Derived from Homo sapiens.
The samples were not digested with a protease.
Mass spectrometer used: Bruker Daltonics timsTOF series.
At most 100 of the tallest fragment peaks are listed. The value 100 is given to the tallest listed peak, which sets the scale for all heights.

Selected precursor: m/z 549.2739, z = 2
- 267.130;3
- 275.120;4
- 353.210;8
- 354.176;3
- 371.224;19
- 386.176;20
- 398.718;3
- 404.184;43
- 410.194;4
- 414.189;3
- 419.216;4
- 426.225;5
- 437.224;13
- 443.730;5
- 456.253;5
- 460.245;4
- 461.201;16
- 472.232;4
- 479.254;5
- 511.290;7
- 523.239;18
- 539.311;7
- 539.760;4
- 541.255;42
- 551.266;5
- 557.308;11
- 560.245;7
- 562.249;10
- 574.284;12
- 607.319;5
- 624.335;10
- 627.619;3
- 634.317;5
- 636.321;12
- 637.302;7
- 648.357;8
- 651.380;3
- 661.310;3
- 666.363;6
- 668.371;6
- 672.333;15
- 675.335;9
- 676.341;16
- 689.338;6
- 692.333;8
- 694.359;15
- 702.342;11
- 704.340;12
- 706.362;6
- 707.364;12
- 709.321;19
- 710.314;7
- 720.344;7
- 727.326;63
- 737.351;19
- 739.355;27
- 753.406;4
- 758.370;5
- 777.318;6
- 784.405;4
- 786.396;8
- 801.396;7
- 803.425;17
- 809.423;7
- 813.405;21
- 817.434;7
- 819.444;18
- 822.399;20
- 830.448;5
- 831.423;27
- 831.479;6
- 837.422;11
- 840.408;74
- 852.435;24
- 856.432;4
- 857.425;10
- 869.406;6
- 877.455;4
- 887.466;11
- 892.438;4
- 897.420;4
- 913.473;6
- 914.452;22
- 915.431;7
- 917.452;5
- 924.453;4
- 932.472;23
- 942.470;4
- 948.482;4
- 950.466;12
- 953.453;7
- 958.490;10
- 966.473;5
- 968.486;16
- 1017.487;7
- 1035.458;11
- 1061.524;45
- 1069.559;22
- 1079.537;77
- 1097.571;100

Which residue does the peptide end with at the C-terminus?
F, that is, phenylalanine.

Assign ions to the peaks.
267.13 (y2+), 404.18 (y3+), 541.26 (y4+), 727.33 (y5+), 840.41 (y6+), 968.49 (y7+), 371.22 (b3+), 557.31 (b4+), 694.36 (b5+), 831.42 (b6+), 932.47 (b7+), 386.18 (y3-H2O+), 523.24 (y4-H2O+), 709.32 (y5-H2O+), 822.40 (y6-H2O+), 950.47 (y7-H2O+), 353.21 (b3-H2O+), 539.31 (b4-H2O+), 676.34 (b5-H2O+), 813.41 (b6-H2O+), 914.45 (b7-H2O+), 915.43 (b7-NH3+), 666.36 (a5+), 803.43 (a6+), 437.22 (int(IWH)), 461.20 (int(WHH)), 562.25 (int(WHHT)), 574.28 (int(IWHH)), 710.31 (y5-H2O+ isotope)

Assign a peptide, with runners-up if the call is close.
#1 EKIWHHTF: 0.99
Apparently also in the isolation window: DELDSKLNY (2+, m/z 548.76): 624.34 (y5+), 739.36 (y6+), 801.40 (b7+), 852.44 (y7+)